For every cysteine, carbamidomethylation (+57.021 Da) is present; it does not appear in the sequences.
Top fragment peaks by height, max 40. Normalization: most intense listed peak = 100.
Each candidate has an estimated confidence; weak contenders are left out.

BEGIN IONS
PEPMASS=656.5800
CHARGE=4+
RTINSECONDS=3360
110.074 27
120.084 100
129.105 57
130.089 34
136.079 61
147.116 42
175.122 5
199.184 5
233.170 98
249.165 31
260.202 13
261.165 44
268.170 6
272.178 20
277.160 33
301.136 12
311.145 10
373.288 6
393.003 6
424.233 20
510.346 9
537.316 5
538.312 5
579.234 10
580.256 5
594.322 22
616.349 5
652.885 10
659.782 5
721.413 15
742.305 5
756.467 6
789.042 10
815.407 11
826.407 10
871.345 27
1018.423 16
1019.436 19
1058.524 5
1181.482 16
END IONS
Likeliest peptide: MRYEYEFYHYVKEQFHLLK (prob. 90%)
Elemental formula: C126H175N29O31S
Bonds covered: 8 of 18
Species: Homo sapiens
Measured neutral mass: 2622.291 Da
Order not fixed by the main ion series: M1-E4, Y5-F7, Y10-F15
Identified fragments: 110.074 [Imm-H]; 120.084 [Imm-F]; 129.105 [y1-H2O]; 130.089 [y1-NH3]; 136.079 [Imm-Y]; 147.116 [y1]; 260.202 [y2]; 373.288 [y3]; 510.346 [y4]; 580.256 [b4]; 652.885 [y10++]; 721.413 [y11++]; 826.407 [b18+++]; 1019.436 [b7]

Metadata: Taxonomy: Homo sapiens. Digestion enzyme: trypsin. MS/MS fragmentation: HCD.